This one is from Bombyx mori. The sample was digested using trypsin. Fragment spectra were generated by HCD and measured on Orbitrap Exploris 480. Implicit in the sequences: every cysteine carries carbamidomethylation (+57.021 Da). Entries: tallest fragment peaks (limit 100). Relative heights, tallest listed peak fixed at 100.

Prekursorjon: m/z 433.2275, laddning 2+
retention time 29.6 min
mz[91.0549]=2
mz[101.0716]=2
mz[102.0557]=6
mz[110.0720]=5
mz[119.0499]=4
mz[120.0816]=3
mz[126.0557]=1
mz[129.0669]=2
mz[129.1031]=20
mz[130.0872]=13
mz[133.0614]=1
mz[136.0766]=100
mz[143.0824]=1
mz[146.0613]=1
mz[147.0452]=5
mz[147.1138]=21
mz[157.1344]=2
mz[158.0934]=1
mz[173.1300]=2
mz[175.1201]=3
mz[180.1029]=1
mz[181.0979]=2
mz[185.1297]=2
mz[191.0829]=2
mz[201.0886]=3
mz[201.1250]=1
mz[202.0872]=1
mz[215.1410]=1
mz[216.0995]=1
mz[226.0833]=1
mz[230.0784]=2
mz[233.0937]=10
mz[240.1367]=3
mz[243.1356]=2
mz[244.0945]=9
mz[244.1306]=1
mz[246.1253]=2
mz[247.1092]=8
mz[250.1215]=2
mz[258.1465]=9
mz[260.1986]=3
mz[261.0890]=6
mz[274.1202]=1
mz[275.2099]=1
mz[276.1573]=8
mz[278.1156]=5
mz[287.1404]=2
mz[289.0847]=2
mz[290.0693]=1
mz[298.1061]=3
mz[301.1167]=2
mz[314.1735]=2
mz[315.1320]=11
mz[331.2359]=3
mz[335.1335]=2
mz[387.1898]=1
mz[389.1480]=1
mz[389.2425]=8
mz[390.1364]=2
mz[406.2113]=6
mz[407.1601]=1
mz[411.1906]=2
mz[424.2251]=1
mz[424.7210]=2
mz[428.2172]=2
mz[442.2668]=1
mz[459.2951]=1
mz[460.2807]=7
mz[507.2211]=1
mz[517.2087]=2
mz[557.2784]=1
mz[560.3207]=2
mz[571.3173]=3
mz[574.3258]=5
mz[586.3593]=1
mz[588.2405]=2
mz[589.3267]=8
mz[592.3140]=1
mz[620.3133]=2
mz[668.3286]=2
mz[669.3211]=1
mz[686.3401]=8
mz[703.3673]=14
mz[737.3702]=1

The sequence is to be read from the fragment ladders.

The 2+ precursor at m/z 433.2275 corresponds to a neutral mass of 864.440 Da.

Series: y; read from: C-terminus; start: water plus a proton (19.018):
y1 147.1138: +128.0960 = K
y2 260.1986: +113.0848 = L/I
y3 331.2359: +71.0373 = A
y4 459.2951: +128.0592 = Q
y5 574.3258: +115.0307 = D
From the end of the y ladder to the whole peptide (MH+): 291.12 = a gap that may be Q + Y (this step gives no order)

That gives [gap 291.12]DQALK; these steps do not settle the rest. Each L may be isoleucine.

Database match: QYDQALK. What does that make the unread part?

Gap 291.12 -> QY (291.122)
Its calculated mass is 864.434 Da, and the precursor gives 864.440.

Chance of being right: 99%
Labelled peaks: {"101.0716": "a1+", "129.1031": "y1-H2O+", "130.0872": "y1-NH3+", "136.0766": "immonium Y", "147.1138": "y1+", "157.1344": "int(AL-CO)", "185.1297": "int(AL)", "216.0995": "int(DQ-CO)", "244.0945": "int(DQ)", "260.1986": "y2+", "274.1202": "b2-H2O+", "315.1320": "int(DQA)", "331.2359": "y3+", "389.1480": "b3-H2O+", "390.1364": "b3-NH3+", "407.1601": "b3+", "424.2251": "precursor-H2O++", "428.2172": "int(DQAL)", "442.2668": "y4-NH3+", "459.2951": "y4+", "517.2087": "b4-H2O+", "574.3258": "y5+", "588.2405": "b5-H2O+"}